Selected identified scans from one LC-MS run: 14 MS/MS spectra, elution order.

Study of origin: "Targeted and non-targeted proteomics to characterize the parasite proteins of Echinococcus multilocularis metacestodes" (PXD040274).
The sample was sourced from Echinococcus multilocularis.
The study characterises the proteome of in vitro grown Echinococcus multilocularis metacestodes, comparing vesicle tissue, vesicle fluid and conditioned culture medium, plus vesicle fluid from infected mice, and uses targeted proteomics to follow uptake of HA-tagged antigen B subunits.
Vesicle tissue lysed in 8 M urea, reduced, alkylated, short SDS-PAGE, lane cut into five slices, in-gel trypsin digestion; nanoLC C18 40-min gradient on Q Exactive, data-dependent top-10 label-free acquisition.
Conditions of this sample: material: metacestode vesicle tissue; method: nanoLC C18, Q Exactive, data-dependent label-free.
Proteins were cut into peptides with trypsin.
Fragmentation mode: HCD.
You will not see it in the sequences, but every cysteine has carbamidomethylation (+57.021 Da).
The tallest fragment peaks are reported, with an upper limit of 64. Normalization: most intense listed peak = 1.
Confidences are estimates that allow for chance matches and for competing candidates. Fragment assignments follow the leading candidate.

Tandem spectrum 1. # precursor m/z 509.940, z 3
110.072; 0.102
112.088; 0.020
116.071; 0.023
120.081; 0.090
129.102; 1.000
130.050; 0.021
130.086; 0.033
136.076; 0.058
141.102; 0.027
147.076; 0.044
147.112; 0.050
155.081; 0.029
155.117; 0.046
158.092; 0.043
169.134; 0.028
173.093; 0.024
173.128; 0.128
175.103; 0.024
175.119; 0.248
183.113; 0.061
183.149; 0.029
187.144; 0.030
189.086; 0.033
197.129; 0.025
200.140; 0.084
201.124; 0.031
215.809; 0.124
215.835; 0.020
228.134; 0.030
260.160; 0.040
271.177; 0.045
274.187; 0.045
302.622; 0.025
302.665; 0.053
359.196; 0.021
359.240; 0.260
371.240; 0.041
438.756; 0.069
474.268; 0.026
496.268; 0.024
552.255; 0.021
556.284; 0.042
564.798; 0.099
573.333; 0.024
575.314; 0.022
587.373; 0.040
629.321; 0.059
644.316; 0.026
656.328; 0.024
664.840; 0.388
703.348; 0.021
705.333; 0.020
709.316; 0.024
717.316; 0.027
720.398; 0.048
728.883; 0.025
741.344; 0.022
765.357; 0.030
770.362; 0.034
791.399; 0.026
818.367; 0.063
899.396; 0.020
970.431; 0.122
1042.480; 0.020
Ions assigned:
110.072	imm H
112.088	imm R-NH3
120.081	imm F
158.092	y1-NH3
175.119	y1
183.113	b2-NH3
200.140	b2
271.177	b3
359.240	y3
438.756	y7++
474.268	y4
496.268	y8++
556.284	y9-NH3++
564.798	y9++
573.333	y5
629.321	y10++
656.328	y11-NH3++
664.840	y11++
720.398	y6
728.883	y12++
Match: AKAEHDRFVDALR
ID confidence: 0.99
Other candidates: none

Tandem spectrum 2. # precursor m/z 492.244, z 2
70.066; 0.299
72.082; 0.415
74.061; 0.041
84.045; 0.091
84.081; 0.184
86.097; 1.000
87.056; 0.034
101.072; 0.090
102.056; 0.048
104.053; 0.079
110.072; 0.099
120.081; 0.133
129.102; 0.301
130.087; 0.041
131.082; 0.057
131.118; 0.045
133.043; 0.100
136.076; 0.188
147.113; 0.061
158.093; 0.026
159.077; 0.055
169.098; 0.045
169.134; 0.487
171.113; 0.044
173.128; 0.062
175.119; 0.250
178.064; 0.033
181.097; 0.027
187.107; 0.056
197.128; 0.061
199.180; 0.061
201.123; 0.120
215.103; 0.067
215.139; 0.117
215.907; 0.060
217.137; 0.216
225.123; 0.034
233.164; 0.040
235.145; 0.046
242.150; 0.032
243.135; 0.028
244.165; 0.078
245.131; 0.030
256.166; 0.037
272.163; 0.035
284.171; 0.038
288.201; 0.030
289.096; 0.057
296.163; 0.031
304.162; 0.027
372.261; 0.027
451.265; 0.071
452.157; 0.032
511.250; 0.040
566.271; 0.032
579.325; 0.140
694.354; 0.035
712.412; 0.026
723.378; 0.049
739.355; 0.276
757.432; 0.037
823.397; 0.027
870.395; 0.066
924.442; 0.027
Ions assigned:
84.045	imm Q-NH3
86.097	imm L/I
101.072	imm Q
104.053	imm M
133.043	imm C(cam)
136.076	imm Y
158.093	y1-NH3
175.119	y1
217.137	a2
245.131	b2
288.201	y2
451.265	y3
452.157	int. CQY
579.325	y4
739.355	y5
870.395	y6
Match: LMCQYIR
ID confidence: 0.99
Other candidates: none

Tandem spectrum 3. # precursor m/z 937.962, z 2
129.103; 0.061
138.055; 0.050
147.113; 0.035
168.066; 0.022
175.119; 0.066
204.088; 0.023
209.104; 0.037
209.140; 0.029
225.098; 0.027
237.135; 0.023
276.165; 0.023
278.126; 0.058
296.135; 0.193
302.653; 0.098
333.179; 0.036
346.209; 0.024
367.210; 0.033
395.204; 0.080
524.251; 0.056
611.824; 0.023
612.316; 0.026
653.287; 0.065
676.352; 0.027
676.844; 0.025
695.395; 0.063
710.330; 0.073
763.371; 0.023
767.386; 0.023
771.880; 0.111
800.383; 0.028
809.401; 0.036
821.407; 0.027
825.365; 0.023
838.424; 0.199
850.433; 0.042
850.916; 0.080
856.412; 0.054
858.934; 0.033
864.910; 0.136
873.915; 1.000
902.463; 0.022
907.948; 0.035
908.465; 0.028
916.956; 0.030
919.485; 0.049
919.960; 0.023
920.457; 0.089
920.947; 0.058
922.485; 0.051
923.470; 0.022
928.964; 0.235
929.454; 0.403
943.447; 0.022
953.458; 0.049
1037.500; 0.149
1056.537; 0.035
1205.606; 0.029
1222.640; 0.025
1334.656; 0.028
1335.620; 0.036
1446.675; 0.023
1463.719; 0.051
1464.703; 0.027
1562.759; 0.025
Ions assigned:
129.103	y1-H2O
147.113	y1
209.140	int. HV-CO
225.098	int. SH
237.135	int. HV
278.126	b3-H2O
296.135	b3
333.179	y3
367.210	a4
395.204	b4
524.251	b5
611.824	y10++
653.287	b6
676.352	y11++
763.371	b13-NH3++
767.386	y6
771.880	b13++
800.383	b14++
821.407	y7-NH3
838.424	y7
856.412	b15-NH3++
858.934	y14++
864.910	b15++
922.485	b8
928.964	p-H2O++
929.454	p-NH3++
953.458	y8
1037.500	b9
1205.606	y10-NH3
1222.640	y10
1334.656	y11-NH3
1463.719	y12-NH3
1562.759	y13-NH3
Match: ASHVEELRDAMFRGEK
ID confidence: 0.99
Other candidates: none

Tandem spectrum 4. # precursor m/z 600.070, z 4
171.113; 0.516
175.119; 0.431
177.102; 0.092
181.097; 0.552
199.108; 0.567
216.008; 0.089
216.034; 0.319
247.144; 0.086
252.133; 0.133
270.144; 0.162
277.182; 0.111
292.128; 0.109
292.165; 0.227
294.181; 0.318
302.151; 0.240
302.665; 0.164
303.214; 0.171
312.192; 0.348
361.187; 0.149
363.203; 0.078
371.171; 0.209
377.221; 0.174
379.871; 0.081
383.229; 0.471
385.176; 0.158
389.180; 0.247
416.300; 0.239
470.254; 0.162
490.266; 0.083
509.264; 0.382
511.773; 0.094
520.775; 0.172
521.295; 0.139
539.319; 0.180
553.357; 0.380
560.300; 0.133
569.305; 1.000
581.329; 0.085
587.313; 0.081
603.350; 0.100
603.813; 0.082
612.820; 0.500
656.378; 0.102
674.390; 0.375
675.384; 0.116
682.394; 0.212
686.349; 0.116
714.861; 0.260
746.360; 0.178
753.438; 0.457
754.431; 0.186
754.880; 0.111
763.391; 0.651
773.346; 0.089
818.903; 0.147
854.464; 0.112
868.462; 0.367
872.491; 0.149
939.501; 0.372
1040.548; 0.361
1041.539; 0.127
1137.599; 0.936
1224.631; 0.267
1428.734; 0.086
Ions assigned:
171.113	int. PT-CO
175.119	y1
181.097	int. PT-H2O
199.108	int. PT
252.133	int. APT-H2O
270.144	int. APT
277.182	y4++
292.128	int. GFS
292.165	b2
294.181	int. PTI-H2O
302.151	int. PGF
303.214	y2
312.192	int. PTI
377.221	y6++
379.871	y10+++
383.229	int. PTIA
389.180	int. PGFS
416.300	y3
470.254	y8++
490.266	b4
509.264	y14+++
511.773	y9-H2O++
520.775	y9++
553.357	y4
560.300	y10-H2O++
569.305	y10++
581.329	int. PTIAPT
587.313	b11++
603.350	b5
603.813	y11-H2O++
612.820	y11++
656.378	b6-H2O
674.390	b6
682.394	y5
686.349	y12++
714.861	y13++
753.438	y6
754.880	y14-NH3++
763.391	y14++
868.462	y7
872.491	b8
939.501	y8
1040.548	y9
1137.599	y10
1224.631	y11
1428.734	y13
Match: YKPTIAPTPGFSPTADAEHLKR
ID confidence: 0.99
Other candidates: none

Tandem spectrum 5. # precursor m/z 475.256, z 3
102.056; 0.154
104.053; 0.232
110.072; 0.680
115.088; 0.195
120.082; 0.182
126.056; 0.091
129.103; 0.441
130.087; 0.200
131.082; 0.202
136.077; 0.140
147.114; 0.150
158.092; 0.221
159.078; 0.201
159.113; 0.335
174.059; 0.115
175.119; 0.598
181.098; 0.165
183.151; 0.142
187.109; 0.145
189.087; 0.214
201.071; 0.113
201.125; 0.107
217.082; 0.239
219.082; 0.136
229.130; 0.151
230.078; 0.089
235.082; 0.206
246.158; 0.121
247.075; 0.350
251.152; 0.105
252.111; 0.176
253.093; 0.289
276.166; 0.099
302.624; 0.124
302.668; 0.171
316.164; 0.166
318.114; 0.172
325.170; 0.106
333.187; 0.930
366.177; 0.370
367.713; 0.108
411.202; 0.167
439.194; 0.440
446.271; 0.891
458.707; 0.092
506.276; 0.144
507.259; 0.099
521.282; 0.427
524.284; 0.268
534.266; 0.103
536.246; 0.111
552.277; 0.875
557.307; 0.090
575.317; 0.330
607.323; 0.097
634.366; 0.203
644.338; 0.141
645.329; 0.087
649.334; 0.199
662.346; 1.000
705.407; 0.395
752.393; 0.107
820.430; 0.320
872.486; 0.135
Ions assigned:
102.056	imm E
110.072	imm H
131.082	int. SA-CO
158.092	y1-NH3
159.078	int. SA
159.113	a2
175.119	y1
187.109	b2
189.087	int. SE-CO
201.125	int. IS
217.082	int. SE
229.130	y2-NH3
246.158	y2
251.152	int. HL
253.093	int. DH
316.164	y3-NH3
325.170	b6++
333.187	y3
366.177	int. DHL
411.202	a4
439.194	b4
446.271	y4
524.284	a5
534.266	b5-H2O
552.277	b5
557.307	y5-H2O
575.317	y5
644.338	y6-H2O
645.329	y6-NH3
649.334	b6
662.346	y6
872.486	y8
Match: SVDHLPISEISAR
ID confidence: 0.99
Other candidates: none

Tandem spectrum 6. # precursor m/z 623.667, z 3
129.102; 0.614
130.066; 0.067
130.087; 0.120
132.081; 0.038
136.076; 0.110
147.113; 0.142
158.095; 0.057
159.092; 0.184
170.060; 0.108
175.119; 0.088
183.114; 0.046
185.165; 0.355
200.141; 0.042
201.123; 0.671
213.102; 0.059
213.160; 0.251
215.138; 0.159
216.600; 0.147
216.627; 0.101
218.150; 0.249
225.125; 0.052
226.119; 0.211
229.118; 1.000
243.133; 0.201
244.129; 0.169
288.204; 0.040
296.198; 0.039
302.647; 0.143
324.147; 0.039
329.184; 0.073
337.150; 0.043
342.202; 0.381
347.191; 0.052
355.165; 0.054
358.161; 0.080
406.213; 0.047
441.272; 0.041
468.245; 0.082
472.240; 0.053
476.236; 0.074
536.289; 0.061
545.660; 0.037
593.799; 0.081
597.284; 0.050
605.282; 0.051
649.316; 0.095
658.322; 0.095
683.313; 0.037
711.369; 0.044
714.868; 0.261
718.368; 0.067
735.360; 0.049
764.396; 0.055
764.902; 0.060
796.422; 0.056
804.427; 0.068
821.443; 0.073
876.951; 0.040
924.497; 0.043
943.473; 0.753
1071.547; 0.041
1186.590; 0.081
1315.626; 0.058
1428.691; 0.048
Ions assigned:
129.102	y1-H2O
130.087	y1-NH3
147.113	y1
185.165	int. LV-CO
200.141	y2-H2O
201.123	a2
213.160	int. LV
215.138	int. EL-CO
218.150	y2
225.125	int. EL-H2O
226.119	int. PQ
229.118	b2
243.133	int. EL
244.129	int. DK
329.184	y3-H2O
342.202	b3
347.191	y3
358.161	int. LED
441.272	b4
468.245	int. PQIE
472.240	y8++
476.236	y4
536.289	y9++
593.799	y10++
597.284	int. PQIEE
605.282	y5
649.316	y11-H2O++
658.322	y11++
714.868	y12++
718.368	y6
764.396	y13++
764.902	y13++ isotope
876.951	y15-NH3++
943.473	y8
1186.590	y10
1315.626	y11
Match: VELVLEDKPQIEEEAK
ID confidence: 0.99
Other candidates: none

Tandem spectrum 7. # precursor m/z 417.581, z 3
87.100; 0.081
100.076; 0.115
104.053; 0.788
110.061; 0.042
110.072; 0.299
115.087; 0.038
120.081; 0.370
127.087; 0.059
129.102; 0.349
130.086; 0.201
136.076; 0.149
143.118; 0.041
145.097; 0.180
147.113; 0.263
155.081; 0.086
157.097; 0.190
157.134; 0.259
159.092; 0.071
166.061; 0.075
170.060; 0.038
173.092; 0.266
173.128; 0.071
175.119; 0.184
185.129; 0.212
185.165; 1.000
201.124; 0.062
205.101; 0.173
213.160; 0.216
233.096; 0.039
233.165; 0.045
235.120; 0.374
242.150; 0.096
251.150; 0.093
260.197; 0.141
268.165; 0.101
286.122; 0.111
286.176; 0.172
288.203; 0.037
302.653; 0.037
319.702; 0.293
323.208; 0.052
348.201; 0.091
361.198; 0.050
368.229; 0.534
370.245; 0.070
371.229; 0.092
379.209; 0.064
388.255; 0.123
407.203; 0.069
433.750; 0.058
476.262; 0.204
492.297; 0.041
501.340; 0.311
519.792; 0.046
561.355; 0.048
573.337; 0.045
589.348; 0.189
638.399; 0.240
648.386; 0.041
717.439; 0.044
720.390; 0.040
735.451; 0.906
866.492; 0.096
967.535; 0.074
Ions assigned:
104.053	imm M
110.072	imm H
129.102	y1-H2O
130.086	y1-NH3
145.097	int. AT-CO
147.113	y1
155.081	int. AT-H2O
157.134	int. LA-CO
173.092	int. AT
185.129	int. LA
185.165	a2
205.101	int. TM-CO
213.160	b2
233.096	int. TM
235.120	int. PH
242.150	int. LQ
251.150	int. HL
260.197	y2
268.165	int. LAT-H2O
286.176	int. LAT
319.702	y5++
348.201	int. PHL
368.229	y6++
370.245	y3-H2O
371.229	y3-NH3
379.209	int. HLQ
388.255	y3
433.750	y7++
476.262	int. PHLQ
501.340	y4
519.792	y9++
589.348	int. PHLQL
638.399	y5
735.451	y6
866.492	y7
967.535	y8
Match: VLATMPHLQLK
ID confidence: 0.99
Other candidates: none

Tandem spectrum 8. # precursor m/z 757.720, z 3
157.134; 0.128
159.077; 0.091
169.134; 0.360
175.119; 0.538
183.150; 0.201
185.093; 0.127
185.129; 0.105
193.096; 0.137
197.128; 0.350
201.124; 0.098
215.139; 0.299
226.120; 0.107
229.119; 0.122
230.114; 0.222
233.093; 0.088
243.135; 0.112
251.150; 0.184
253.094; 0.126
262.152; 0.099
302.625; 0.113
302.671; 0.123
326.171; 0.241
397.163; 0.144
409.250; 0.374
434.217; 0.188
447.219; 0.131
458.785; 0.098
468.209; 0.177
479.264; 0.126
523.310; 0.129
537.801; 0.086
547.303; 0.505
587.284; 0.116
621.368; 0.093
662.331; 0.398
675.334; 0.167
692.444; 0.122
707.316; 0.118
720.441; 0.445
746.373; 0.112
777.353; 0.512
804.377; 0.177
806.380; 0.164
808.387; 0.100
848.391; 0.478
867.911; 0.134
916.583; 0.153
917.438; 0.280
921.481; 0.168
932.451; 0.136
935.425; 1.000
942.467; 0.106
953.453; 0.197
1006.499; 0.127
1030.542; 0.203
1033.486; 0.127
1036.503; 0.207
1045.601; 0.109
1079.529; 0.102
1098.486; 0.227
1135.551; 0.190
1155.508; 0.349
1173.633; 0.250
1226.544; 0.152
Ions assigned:
159.077	int. SA
169.134	int. VP-CO
175.119	y1
197.128	int. VP
201.124	int. EV-CO
229.119	int. EV
251.150	int. IH
302.671	b5-NH3++
326.171	int. EVP
409.250	b7++
434.217	y3
458.785	b8++
468.209	y8++
479.264	int. HLEV
523.310	b9++
547.303	y4
621.368	b5
662.331	y5
692.444	a6
720.441	b6
777.353	y6
848.391	y7
935.425	y8
1045.601	b9
1098.486	y9
1155.508	y10
1226.544	y11
Match: KIHLEVPVEAGYSADDLCVR
ID confidence: 0.99
Other candidates: none
Looks chimeric with: EIGDALLEVEGDQK [z=2] - b2 243.135, y4 447.219, y6 675.334, y7 804.377, y9 1030.542

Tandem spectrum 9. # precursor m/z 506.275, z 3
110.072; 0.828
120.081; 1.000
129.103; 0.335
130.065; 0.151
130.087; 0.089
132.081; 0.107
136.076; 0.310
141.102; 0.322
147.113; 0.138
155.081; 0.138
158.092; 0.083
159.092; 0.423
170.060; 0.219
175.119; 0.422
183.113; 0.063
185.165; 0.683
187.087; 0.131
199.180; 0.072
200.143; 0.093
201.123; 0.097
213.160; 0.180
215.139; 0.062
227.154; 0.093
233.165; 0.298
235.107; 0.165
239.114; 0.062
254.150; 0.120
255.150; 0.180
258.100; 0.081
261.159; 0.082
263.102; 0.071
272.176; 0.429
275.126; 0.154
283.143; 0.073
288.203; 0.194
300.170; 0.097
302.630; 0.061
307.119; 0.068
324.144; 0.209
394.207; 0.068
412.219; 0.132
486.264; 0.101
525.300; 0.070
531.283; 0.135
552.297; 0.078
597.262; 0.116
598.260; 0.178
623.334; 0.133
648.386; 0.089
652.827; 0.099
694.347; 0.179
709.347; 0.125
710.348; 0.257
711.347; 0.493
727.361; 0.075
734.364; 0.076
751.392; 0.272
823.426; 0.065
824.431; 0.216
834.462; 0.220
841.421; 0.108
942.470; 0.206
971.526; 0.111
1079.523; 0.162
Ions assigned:
110.072	imm H
120.081	imm F
129.103	y1-H2O
130.087	y1-NH3
147.113	y1
159.092	imm W
185.165	a2
213.160	b2
486.264	y7++
648.386	y5
652.827	y10++
834.462	y6
971.526	y7
Match: LVDFAHWRPTFK
ID confidence: 0.90
Other candidates: none

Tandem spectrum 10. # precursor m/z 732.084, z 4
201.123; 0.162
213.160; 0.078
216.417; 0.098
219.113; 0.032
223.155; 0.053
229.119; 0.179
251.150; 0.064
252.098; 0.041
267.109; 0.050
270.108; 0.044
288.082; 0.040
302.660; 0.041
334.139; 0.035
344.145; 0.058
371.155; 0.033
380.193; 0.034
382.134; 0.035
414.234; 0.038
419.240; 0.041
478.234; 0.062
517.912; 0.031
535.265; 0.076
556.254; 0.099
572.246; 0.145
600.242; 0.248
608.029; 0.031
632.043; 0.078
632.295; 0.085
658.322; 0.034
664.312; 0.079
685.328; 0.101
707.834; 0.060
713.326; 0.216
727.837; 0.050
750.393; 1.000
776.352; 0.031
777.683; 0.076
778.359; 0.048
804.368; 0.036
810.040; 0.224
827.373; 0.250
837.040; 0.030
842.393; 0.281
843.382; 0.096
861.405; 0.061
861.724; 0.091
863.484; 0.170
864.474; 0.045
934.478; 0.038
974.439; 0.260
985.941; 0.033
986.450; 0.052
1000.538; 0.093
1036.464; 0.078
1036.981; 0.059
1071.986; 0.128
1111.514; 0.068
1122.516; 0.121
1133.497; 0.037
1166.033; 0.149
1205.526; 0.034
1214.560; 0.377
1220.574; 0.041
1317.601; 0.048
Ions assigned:
201.123	a2
223.155	int. LH-CO
229.119	b2
251.150	int. LH
270.108	int. DGP
288.082	int. DDG
344.145	b3
535.265	y4
556.254	y8++
664.312	y5
727.837	p-NH3++++
777.683	y19+++
810.040	y20+++
827.373	y6
842.393	y21+++
861.405	y22+++
974.439	y7
985.941	y15++
986.450	y15++ isotope
1036.464	y16++
1071.986	y17++
1111.514	y8
1122.516	y18++
1166.033	y19++
1214.560	y20++
Match: LDDGPPSTATCTREEALHFYETMQR
ID confidence: 0.99
Other candidates: none

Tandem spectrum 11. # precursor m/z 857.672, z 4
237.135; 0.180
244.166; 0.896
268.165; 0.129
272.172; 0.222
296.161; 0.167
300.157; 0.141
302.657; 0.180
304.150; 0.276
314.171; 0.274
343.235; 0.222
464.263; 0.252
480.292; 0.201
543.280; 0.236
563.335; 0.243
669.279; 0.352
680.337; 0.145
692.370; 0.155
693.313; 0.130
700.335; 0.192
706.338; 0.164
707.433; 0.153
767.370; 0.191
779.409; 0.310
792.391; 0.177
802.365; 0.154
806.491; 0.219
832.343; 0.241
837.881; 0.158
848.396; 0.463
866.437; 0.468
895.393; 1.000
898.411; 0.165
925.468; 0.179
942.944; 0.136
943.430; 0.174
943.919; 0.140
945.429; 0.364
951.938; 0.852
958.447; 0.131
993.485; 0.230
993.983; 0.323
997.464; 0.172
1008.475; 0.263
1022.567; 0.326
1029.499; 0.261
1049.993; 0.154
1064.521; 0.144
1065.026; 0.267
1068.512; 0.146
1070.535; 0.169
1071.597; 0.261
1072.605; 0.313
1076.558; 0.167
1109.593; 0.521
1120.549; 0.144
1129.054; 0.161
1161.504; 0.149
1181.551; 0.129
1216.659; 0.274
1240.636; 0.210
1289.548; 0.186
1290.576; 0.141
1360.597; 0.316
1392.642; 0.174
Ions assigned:
237.135	int. HV
244.166	y2
300.157	int. ADI
343.235	y3
464.263	int. VNIH
480.292	y4
669.279	b6
706.338	b19+++
802.365	b14++
806.491	y7
832.343	b7
837.881	b15++
895.393	b16++
943.430	b17-NH3++
945.429	b8
951.938	b17++
1008.475	b18++
1022.567	y9
1049.993	b19-H2O++
1109.593	y10
1161.504	b10
1240.636	y11
1289.548	b11
1360.597	b12
Match: TNGCHVYLSEQAKDADIITAMSSEVNIHVPK
ID confidence: 0.99
Other candidates: none

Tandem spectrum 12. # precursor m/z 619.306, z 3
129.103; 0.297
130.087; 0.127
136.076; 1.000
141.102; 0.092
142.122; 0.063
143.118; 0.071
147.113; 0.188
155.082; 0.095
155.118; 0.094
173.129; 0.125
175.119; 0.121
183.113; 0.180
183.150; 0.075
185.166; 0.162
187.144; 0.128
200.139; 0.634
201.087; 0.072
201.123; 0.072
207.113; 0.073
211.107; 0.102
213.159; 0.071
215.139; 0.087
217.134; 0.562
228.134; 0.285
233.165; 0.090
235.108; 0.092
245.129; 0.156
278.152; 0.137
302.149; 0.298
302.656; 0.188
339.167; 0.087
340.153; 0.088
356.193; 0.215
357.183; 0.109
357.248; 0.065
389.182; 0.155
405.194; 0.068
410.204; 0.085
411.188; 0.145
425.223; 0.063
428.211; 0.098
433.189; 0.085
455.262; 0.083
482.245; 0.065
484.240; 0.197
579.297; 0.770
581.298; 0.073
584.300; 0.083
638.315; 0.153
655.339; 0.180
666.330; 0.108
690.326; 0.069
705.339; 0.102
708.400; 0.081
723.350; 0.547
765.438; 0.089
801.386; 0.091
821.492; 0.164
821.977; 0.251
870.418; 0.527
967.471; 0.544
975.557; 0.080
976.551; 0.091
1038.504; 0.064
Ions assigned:
129.103	y1-H2O
130.087	y1-NH3
136.076	imm Y
147.113	y1
155.082	int. PG
200.139	a2
201.087	int. EA
207.113	int. AY-CO
211.107	b2-NH3
217.134	int. PF-CO
228.134	b2
235.108	int. AY
245.129	int. PF
278.152	y2
302.149	int. PFG
339.167	b3-NH3
356.193	b3
389.182	int. PFGS
425.223	y3
428.211	int. QVEA
433.189	int. PGFM
455.262	b4
482.245	y4
484.240	y9++
579.297	y5
584.300	b5
638.315	b6-NH3
655.339	b6
666.330	y6
705.339	y7-H2O
723.350	y7
801.386	b7-NH3
870.418	y8
967.471	y9
1038.504	y10
Match: NIQVEAYAPFGSPGFMK
ID confidence: 0.99
Other candidates: none

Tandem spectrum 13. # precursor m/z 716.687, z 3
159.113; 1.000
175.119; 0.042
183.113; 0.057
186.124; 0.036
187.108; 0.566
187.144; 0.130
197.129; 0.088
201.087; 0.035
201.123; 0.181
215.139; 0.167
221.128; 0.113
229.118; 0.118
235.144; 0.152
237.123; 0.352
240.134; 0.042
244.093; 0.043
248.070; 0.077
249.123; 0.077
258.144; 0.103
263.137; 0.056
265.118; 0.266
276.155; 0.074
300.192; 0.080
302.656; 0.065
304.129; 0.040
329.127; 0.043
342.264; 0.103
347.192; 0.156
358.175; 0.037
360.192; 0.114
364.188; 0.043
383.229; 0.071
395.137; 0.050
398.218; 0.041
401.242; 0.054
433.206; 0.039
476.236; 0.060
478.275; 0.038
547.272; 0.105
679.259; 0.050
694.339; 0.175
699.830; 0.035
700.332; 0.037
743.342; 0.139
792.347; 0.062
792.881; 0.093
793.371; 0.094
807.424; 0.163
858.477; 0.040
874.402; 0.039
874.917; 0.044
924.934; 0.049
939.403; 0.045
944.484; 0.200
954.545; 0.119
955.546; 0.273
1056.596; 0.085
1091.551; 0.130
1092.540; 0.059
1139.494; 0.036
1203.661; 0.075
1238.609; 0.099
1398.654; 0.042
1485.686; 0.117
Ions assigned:
159.113	a2
187.108	b2
187.144	int. IT-CO
197.129	int. IT-H2O
201.087	int. AE
215.139	int. IT
235.144	int. YV-CO
237.123	int. TY-CO
248.070	int. SC
258.144	y2-H2O
263.137	int. YV
265.118	int. TY
276.155	y2
300.192	b3
347.192	y3
364.188	int. TYV
383.229	b4-H2O
395.137	int. SCF
398.218	int. FHL
401.242	b4
476.236	y4
547.272	y5
694.339	y6
699.830	y11++
700.332	y11++ isotope
743.342	y12++
792.881	y13++
807.424	y7
874.402	y14++
924.934	y15++
944.484	y8
1091.551	y9
1238.609	y10
1398.654	y11
1485.686	y12
Match: SVITYVSCFFHLFAEAEK
ID confidence: 0.99
Other candidates: none

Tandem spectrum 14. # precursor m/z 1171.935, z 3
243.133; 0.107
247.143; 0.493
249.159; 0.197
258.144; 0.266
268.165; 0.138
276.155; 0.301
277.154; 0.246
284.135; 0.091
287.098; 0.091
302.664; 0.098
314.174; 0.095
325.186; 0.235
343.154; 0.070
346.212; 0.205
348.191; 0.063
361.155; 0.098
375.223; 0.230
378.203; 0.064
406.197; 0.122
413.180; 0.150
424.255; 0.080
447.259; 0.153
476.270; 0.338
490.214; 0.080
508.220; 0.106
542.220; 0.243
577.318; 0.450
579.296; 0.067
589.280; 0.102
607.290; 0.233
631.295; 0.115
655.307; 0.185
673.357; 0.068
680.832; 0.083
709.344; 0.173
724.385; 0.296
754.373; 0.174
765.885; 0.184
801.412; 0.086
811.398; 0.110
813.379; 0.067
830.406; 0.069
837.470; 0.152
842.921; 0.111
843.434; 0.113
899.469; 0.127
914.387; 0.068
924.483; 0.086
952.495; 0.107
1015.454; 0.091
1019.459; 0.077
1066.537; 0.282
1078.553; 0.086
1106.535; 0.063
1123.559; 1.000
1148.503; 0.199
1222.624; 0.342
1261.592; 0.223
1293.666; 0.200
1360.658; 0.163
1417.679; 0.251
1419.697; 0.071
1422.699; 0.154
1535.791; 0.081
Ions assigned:
243.133	int. EI
247.143	b2
249.159	int. LY-CO
258.144	y2-H2O
276.155	y2
277.154	int. LY
287.098	int. GND
346.212	b3
348.191	int. FVT
361.155	int. VTC
375.223	y3
378.203	int. TLY
406.197	int. YLE
413.180	int. PWE
447.259	b4
476.270	y4
508.220	int. FVTC
542.220	int. PWEE
577.318	y5
579.296	a5
589.280	b5-H2O
607.290	b5
655.307	int. PWEEI
724.385	y6
754.373	int. PWEEIV
837.470	y7
952.495	y8
1019.459	b8
1066.537	y9
1106.535	y10-NH3
1123.559	y10
1148.503	b9
1222.624	y11
1261.592	b10
1293.666	y12
1360.658	b11
1417.679	b12
1422.699	y13
1535.791	y14
Match: VFVTCPWEEIVGIATLYLEAVGNDLFTTVEK
ID confidence: 0.99
Other candidates: none